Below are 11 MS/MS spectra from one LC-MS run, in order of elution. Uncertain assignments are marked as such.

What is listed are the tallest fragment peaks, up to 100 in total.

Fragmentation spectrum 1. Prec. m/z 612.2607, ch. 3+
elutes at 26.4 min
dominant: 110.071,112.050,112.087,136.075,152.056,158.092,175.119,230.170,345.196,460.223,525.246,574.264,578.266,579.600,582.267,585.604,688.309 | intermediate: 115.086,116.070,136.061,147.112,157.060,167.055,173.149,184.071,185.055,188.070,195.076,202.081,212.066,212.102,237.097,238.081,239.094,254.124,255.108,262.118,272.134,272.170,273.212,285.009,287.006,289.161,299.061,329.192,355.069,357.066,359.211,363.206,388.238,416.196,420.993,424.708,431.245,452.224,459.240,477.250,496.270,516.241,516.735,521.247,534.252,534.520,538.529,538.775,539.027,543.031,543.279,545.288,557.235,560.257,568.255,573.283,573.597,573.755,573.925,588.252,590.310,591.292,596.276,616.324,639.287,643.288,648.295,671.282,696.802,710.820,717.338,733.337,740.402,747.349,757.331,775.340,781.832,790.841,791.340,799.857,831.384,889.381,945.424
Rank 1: (+229.16)-DN(+0.98)NNS(+79.97)NNRGSYNR [75%]; else (+229.16)-DNN(+0.98)NS(+79.97)NNRGSYNR [5%]
Annotation for the leading candidate:
immonium R-NH3	112.087
immonium Y	136.075
y1-NH3	158.092
y1	175.119
whole tag	230.170
y2-NH3	272.134
y2	289.161
b1	345.196
y7-H2O++	424.708
y3	452.224
b2	460.223
y4-H2O	521.247
y9-H3PO4++	525.246
b3-NH3	557.235
b3	574.264
y5-H2O	578.266
p-H3PO4+++	579.600
y10-H3PO4++	582.267
y5	596.276
y11-H3PO4++	639.287
b10-H3PO4++	643.288
b4-NH3	671.282
b4	688.309
y12-H3PO4++	696.802
b5-H3PO4	757.331

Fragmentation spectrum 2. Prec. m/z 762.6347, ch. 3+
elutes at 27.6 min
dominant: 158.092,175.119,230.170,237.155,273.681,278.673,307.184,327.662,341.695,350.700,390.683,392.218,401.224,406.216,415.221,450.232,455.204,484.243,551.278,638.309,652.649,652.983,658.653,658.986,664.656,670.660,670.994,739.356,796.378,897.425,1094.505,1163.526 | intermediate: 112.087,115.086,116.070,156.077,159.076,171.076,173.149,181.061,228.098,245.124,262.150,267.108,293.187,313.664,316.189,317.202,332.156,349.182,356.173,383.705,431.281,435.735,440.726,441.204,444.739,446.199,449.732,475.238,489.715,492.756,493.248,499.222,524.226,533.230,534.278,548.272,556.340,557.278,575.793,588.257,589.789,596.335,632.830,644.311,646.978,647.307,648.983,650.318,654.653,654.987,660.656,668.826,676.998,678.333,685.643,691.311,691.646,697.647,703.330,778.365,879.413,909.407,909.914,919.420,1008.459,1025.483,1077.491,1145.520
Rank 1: (+229.16)-SRT(+79.97)GS(+79.97)ESS(+79.97)QTGTSTTSSR [80%]; else (+229.16)-SRT(+79.97)GSES(+79.97)S(+79.97)QTGTSTTSSR [10%]; else (+229.16)-SRT(+79.97)GS(+79.97)ES(+79.97)SQTGTSTTSSR [5%]
The doubt is over which residue is modified.
Annotation for the leading candidate:
immonium R-NH3	112.087
y1-NH3	158.092
y1	175.119
whole tag	230.170
b2++	237.155
y2-NH3	245.124
y2	262.150
b3-H3PO4++	278.673
b4-H3PO4++	307.184
b1	317.202
b3++	327.662
y3-NH3	332.156
y3	349.182
b4++	356.173
b5-H3PO4++	390.683
y4	450.232
b6-H3PO4++	455.204
y5	551.278
b3-H3PO4	556.340
y6	638.309
y7	739.356
y8-H2O	778.365
y8	796.378
y9-H2O	879.413
y9	897.425
b6-H3PO4	909.407
y10-NH3	1008.459
y10	1025.483
y11-H3PO4	1094.505

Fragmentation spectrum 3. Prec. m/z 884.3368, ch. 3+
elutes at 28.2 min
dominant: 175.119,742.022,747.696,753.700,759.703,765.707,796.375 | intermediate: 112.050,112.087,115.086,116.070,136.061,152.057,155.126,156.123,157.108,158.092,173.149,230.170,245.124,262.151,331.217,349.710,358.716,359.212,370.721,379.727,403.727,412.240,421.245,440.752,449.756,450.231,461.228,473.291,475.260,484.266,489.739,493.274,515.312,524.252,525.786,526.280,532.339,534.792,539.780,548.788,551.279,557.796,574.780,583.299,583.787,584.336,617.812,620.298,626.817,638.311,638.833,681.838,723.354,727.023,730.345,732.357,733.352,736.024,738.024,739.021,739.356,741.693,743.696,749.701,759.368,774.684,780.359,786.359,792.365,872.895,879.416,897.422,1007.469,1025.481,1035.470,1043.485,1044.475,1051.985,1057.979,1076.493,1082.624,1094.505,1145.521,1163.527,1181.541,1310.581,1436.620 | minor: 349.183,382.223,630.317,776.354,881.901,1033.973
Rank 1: (+229.16)-ERS(+79.97)RT(+79.97)GS(+79.97)ESS(+79.97)QTGTSTTSSR [80%]; else (+229.16)-ERS(+79.97)RTGS(+79.97)ES(+79.97)S(+79.97)QTGTSTTSSR [5%]
The doubt is over which residue is modified.
Annotation for the leading candidate:
immonium R-NH3	112.087
y1-H2O	157.108
y1-NH3	158.092
y1	175.119
whole tag	230.170
y2-NH3	245.124
y2	262.151
a1	331.217
y3	349.183
b1	359.212
b4-H3PO4++	370.721
y4	450.231
b5-H3PO4++	461.228
b6-H3PO4++	489.739
b2	515.312
y5	551.279
b3-H3PO4	584.336
y6-H2O	620.298
y6	638.311
y7	739.356
y8	796.375
y9-H2O	879.416
y9	897.422
y10-H2O	1007.469
y10	1025.481
y11-H3PO4	1094.505
y12-H3PO4	1181.541
y13-H3PO4	1310.581

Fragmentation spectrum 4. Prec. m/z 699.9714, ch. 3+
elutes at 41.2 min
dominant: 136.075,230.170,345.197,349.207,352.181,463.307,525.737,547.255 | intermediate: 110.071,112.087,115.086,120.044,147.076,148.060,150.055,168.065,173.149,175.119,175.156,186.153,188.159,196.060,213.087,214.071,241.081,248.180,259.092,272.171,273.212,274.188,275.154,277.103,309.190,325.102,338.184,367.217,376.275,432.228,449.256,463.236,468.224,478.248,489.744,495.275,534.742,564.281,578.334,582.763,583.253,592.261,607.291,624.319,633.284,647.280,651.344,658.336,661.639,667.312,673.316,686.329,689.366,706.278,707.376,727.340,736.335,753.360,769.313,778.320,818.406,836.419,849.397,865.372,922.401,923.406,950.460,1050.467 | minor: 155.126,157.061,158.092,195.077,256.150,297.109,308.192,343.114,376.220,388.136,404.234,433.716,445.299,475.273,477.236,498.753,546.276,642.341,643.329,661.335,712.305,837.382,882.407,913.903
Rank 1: (+229.16)-DSDRYS(+79.97)DNEEDSK(+229.16) [99%]
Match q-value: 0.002
Peptide ends: one end was not made by the enzyme
Annotation:
immonium R-NH3	112.087
immonium Y	136.075
whole tag	230.170
int. EE-H2O	241.081
int. EE	259.092
b1	345.197
b4++	352.181
y1	376.275
a2	404.234
b2	432.228
b5++	433.716
y2-H2O	445.299
y2	463.307
b6-H3PO4++	468.224
b7-H3PO4++	525.737
b3	547.255
y3	578.334
b8-H3PO4++	582.763
b9-H3PO4++	647.280
p-H3PO4+++	667.312
b4-NH3	686.329
y4-H2O	689.366
y4	707.376
y10-H3PO4++	727.340
b11-H3PO4++	769.313
y5-H2O	818.406
y5	836.419
b5-NH3	849.397
y6	950.460
b7-H3PO4	1050.467

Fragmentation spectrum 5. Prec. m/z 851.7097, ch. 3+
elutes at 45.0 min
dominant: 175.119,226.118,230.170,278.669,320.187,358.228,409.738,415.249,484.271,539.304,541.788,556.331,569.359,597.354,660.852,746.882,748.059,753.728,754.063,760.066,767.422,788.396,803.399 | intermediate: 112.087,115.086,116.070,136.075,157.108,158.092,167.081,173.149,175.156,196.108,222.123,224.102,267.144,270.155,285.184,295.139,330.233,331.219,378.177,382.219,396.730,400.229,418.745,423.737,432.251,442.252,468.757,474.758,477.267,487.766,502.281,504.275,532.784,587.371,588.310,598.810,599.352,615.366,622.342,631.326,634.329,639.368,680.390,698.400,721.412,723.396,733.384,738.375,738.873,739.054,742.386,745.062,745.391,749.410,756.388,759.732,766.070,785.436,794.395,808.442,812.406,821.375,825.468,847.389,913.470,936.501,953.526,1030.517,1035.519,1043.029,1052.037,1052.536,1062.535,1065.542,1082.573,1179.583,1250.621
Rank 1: (+229.16)-QGSIT(+79.97)S(+79.97)PQANEQSVT(+79.97)PQRR [95%]
Annotation:
immonium R-NH3	112.087
y1-H2O	157.108
y1-NH3	158.092
y1	175.119
whole tag	230.170
y4-NH3++	270.155
y4++	278.669
y5-H3PO4++	320.187
a1	330.233
y2	331.219
b1	358.228
int. PQR	382.219
b2	415.249
y3-NH3	442.252
y8-H3PO4++	477.267
b3-H2O	484.271
b3	502.281
y4-NH3	539.304
y9-H3PO4++	541.788
y4	556.331
a4	587.371
b4-H2O	597.354
y10-H3PO4++	598.810
b4	615.366
y11-H3PO4++	634.329
y5-H3PO4	639.368
b5-H3PO4	698.400
y13-H3PO4++	746.882
y7-H3PO4	825.468
y8-H3PO4	953.526
y9-H3PO4	1082.573

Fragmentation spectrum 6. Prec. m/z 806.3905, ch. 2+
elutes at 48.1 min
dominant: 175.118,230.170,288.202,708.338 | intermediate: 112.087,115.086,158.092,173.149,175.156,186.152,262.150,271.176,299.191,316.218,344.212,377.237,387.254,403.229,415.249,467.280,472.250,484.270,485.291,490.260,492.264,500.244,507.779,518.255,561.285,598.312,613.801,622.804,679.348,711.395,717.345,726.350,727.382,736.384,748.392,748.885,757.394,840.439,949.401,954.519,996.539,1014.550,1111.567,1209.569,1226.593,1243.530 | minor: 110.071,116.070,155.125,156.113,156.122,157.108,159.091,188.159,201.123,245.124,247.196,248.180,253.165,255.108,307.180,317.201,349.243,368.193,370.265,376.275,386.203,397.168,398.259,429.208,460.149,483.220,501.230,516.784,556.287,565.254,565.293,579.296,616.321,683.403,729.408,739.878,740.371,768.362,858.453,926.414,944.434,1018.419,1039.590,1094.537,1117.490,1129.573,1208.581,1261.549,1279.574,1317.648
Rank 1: (+229.16)-NAS(+79.97)NLERN(+0.98)DLR [90%]
Annotation:
immonium R-NH3	112.087
y1-H2O	157.108
y1-NH3	158.092
y1	175.118
whole tag	230.170
y2-NH3	271.176
y2	288.202
a1	316.218
b1	344.212
y3-NH3	386.203
a2	387.254
y3	403.229
b2	415.249
b3-H3PO4	484.270
y4-H2O	500.244
y4-NH3	501.230
y4	518.255
b8-H3PO4++	556.287
b4-H3PO4	598.312
b9-H3PO4++	613.801
b5-H3PO4	711.395
p-H3PO4++	757.394
b6-H3PO4	840.439
b7-H3PO4	996.539
b8-H3PO4	1111.567
b9-H3PO4	1226.593

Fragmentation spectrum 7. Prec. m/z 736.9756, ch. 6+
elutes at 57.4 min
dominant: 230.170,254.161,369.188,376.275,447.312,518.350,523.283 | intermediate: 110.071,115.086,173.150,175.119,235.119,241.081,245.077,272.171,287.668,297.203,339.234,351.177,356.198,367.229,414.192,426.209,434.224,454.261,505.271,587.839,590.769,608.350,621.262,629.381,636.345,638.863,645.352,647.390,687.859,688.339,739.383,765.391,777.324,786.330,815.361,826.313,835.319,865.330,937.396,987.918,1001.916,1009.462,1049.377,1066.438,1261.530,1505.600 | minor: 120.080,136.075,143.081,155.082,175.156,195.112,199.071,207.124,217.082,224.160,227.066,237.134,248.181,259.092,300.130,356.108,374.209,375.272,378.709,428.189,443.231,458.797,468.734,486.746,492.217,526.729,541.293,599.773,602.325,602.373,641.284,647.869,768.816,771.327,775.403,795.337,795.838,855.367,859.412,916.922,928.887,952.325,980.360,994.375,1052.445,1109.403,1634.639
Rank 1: (+229.16)-HSS(+79.97)PHQS(+79.97)EDEEDPRN(+0.98)GPLEEDGERYDEDEEAAK(+229.16) picked at isotope +1 [75%]; else (+229.16)-HSS(+79.97)PHQS(+79.97)EDEEDPRNGPLEEDGERYDEDEEAAK(+229.16) picked at isotope +2 [15%]
Either deamidation, or the instrument picked a heavier isotope.
Annotation for the leading candidate:
immonium H	110.071
immonium Y	136.075
y2++	224.160
whole tag	230.170
a1	339.234
b1	367.229
int. DPR	369.188
y1	376.275
int. PRN(+0.98)G	426.209
b5++	428.189
b6-H3PO4++	443.231
y2	447.312
b2	454.261
b6++	492.217
y3	518.350
b3-H3PO4	523.283
b7-H3PO4++	526.729
b3	621.262
y4-H2O	629.381
int. PRN(+0.98)GPL	636.345
y9-NH3++	641.284
y4	647.390
b12-H3PO4++	835.319
b5	855.367
b7-H3PO4	1052.445

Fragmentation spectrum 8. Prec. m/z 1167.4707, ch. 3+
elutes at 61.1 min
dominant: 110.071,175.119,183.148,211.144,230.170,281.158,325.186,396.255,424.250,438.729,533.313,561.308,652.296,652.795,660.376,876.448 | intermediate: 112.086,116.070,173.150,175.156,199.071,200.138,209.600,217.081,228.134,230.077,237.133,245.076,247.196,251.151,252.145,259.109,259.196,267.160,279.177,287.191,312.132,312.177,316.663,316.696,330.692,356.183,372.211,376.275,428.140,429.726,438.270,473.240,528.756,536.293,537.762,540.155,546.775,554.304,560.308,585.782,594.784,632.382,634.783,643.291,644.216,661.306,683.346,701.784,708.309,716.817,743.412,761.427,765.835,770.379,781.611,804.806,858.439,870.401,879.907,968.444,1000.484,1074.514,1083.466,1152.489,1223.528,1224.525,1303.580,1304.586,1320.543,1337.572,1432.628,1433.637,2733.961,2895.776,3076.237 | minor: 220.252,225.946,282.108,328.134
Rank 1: (+229.16)-GHHVTDS(+79.97)ENDEPLNLNAS(+79.97)DS(+79.97)ESEELHR [95%]
Annotation:
immonium H	110.071
immonium R-NH3	112.086
y1	175.119
int. PL-CO	183.148
int. TD-H2O	199.071
int. LN-CO	200.138
int. PL	211.144
int. TD	217.081
int. LN	228.134
int. ND	230.077
whole tag	230.170
int. HV	237.133
int. DE	245.076
int. LH	251.151
a1	259.196
b3++	281.158
b1	287.191
y2	312.177
int. PLN	325.186
b4++	330.692
b5-H2O++	372.211
a2	396.255
b2	424.250
b6-H2O++	429.726
int. PLNL	438.270
b6++	438.729
b7-H3PO4++	473.240
a3	533.313
y4-H2O	536.293
b8-H3PO4++	537.762
y4	554.304
b3	561.308
b9-H3PO4++	594.784
a4	632.382
b10-H3PO4++	652.296
b10-H3PO4++ M+1	652.795
b4	660.376
y5	683.346
b11-H3PO4++	716.817
b5-H2O	743.412
b5	761.427
y6	770.379
b6-H2O	858.439
b6	876.448
y8-H3PO4	968.444
b8-H3PO4	1074.514
y9-H3PO4	1083.466
b10-H3PO4	1303.580
b10-H3PO4 M+1	1304.586
b11-H3PO4	1432.628
b11-H3PO4 M+1	1433.637

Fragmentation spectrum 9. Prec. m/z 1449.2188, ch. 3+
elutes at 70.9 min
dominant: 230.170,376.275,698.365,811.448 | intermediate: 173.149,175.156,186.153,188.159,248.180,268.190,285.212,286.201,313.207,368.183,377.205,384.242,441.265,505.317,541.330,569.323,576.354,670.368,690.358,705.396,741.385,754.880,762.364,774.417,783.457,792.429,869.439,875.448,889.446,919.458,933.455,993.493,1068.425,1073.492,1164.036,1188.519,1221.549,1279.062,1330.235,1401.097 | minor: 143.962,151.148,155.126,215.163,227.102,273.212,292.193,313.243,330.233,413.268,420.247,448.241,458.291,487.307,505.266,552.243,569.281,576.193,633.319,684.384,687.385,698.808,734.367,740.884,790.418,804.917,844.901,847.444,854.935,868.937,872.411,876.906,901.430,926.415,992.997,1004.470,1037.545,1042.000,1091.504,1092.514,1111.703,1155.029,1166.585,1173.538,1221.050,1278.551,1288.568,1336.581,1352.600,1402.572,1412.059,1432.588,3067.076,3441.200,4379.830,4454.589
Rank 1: (+229.16)-M(+15.99)AGQEIPEEGREVEEFS(+79.97)EDDDEDDS(+79.97)DDS(+79.97)EAEK(+229.16) [75%]
Annotation:
whole tag	230.170
y1	376.275
b1	377.205
b2-CH4SO	384.242
a2	420.247
b3-CH4SO	441.265
b2	448.241
y2-H2O	487.307
b3	505.266
y2	505.317
b4-CH4SO	569.323
y3	576.354
b4	633.319
y4-H2O	687.385
b5-CH4SO	698.365
y4	705.396
a5	734.367
b5	762.364
y5-H3PO4	774.417
b6-CH4SO	811.448
b6	875.448
y6-H3PO4	889.446
y7-H3PO4	1004.470
b8-CH4SO	1037.545
b17-H3PO4++	1073.492
b9-CH4SO	1166.585
b23-H3PO4++	1432.588

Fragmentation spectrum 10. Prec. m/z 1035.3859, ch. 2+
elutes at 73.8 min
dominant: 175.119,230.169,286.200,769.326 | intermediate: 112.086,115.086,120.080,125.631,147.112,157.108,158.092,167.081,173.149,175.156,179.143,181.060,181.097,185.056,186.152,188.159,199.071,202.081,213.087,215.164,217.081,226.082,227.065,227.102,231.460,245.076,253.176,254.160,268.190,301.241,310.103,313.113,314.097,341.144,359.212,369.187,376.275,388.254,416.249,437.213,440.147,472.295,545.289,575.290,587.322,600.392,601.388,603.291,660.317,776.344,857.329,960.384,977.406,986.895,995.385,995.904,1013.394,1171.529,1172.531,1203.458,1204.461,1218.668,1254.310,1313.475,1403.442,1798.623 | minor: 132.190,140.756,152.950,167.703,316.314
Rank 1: (+229.16)-WEDDS(+79.97)DEDMSNFDR [99%]
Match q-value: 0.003
Peptide ends: one end was not made by the enzyme
Annotation:
immonium R-NH3	112.086
immonium F	120.080
y1-H2O	157.108
y1-NH3	158.092
y1	175.119
whole tag	230.169
a1	388.254
b1	416.249
y3	437.213
b2	545.289
b3	660.317
y6	769.326
y8-H2O	995.385
y8	1013.394
b8-H3PO4	1203.458

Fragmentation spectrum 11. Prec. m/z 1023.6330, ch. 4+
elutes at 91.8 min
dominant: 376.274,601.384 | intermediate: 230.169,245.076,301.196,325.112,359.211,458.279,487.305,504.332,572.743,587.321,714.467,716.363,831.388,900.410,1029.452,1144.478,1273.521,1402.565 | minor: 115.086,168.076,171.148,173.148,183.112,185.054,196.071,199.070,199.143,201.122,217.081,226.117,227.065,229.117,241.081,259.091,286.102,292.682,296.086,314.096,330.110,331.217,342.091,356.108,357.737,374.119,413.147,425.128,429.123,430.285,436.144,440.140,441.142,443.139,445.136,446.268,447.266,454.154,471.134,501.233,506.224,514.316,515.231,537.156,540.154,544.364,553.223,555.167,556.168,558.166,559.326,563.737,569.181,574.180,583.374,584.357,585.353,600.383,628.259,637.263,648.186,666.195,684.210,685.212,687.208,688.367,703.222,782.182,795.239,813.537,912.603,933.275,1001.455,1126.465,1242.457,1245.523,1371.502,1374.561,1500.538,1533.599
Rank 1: (+229.16)-EVEEDS(+79.97)EDEEMS(+79.97)EDEEDDS(+79.97)S(+79.97)GEEVVIPQK(+229.16) [98%]
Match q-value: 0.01
Annotation:
int. VV-CO	171.148
int. VV	199.143
int. VE-CO	201.122
int. ED-CO	217.081
int. PQ	226.117
int. ED-H2O	227.065
int. VE	229.117
whole tag	230.169
int. EE-H2O	241.081
int. ED	245.076
int. EE	259.091
y3-NH3++	292.682
y3++	301.196
a1	331.217
int. EED-H2O	356.108
y4++	357.737
b1	359.211
int. EED	374.119
y1	376.274
a2	430.285
b2	458.279
y2-NH3	487.305
y2	504.332
a3	559.326
y3-H2O	583.374
y3-NH3	584.357
b3	587.321
y3	601.384
a4	688.367
y4	714.467
b4	716.363
y5	813.537
b5	831.388
b6-H3PO4	900.410
y6	912.603
b7-H3PO4	1029.452
b8-H3PO4	1144.478
b8	1242.457
b9-H3PO4	1273.521
b9	1371.502
b10-H3PO4	1402.565
b10	1500.538
b11-H3PO4	1533.599

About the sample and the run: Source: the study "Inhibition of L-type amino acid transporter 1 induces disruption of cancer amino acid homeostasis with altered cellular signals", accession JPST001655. Taxon: Homo sapiens. Phosphoproteomics of three human biliary tract cancer cell lines treated briefly with the LAT1 inhibitor JPH203 versus untreated controls. Cells were treated for 15 or 30 minutes to find immediate phosphorylation signaling changes. Recorded for this sample: material: biliary tract cancer cells; strain: KKU-100; time: 15 min; extract: Fe(III)-IMAC phosphopeptide enrichment. Proteolytic enzyme: trypsin. Data were collected on Q Exactive.